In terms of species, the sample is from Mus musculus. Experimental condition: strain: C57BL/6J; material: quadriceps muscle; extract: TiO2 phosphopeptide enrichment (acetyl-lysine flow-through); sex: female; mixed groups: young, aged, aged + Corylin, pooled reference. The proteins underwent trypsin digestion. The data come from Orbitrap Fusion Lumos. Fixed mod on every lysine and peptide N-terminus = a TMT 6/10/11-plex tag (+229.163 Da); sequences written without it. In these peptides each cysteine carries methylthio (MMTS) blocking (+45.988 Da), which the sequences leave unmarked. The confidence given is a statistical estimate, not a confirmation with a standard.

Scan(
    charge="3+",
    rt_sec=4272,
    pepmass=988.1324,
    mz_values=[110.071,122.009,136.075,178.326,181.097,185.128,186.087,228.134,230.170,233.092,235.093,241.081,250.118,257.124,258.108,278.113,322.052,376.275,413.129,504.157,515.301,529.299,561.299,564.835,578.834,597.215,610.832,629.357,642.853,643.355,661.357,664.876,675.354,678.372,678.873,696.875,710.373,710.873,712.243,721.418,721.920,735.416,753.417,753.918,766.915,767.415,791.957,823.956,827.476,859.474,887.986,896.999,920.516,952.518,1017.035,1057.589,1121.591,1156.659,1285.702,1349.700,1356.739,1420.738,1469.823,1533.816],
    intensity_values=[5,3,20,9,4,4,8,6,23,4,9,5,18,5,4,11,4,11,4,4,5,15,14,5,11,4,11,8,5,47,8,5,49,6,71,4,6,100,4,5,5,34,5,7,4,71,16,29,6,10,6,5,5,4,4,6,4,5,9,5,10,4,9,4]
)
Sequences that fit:
  M[Oxidation]KEEEVEALLAGQEDSNGCINY, fairly high
Modified residues: oxidation on M1; Formula: C118[13C]8H202N28[15N]2O45S3; Calculated monoisotopic mass: 2961.3812 Da; Precursor mass error: -2.0 ppm; Intensity explained: 53%; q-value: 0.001; Organism: Mus musculus; Neutral mass: 2961.375 Da; Cleavage: one end was not made by the enzyme
Ions assigned: imm Y = 136.075, int AL = 185.128, int GQ = 186.087, int IN = 228.134, tag ion = 230.170, int AGQ = 257.124, int QE = 258.108, y2-H2O = 278.113, b5^2 = 561.299, b6^2 = 610.832, b7^2 = 675.354, b8^2 = 710.873, y6-NH3 = 712.243, b9^2 = 767.415, b10^2 = 823.956, b11^2 = 859.474, b12^2 = 887.986, b5-CH4SO = 1057.589, b5 = 1121.591, b6-CH4SO = 1156.659, b7-CH4SO = 1285.702, b7 = 1349.700, b8-CH4SO = 1356.739, b8 = 1420.738, b9-CH4SO = 1469.823, b9 = 1533.816